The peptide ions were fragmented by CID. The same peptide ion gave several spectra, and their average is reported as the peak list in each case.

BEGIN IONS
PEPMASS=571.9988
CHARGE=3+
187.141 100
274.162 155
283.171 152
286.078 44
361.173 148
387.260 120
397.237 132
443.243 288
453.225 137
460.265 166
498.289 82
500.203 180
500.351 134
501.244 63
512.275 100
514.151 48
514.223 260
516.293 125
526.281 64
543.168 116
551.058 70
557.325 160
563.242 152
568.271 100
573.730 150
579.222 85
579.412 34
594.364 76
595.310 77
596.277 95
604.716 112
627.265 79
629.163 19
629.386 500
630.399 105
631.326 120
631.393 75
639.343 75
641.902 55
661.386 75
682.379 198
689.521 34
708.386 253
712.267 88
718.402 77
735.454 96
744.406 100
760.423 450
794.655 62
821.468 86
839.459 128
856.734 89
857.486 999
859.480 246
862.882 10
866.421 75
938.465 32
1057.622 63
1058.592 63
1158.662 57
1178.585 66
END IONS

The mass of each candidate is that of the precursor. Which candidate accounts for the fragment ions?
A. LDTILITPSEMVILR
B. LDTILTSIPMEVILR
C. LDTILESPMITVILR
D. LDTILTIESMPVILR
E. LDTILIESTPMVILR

Best fit: B

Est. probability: 0.99
Peak annotations: 500.351 y4; 629.386 y5; 760.423 y6; 1057.622 y9; 1158.662 y10; 443.243 b4; 744.406 b7; 857.486 b8; 639.343 b6-H2O; 839.459 b8-H2O; 630.399 y5 isotope; 631.393 y5 2nd isotope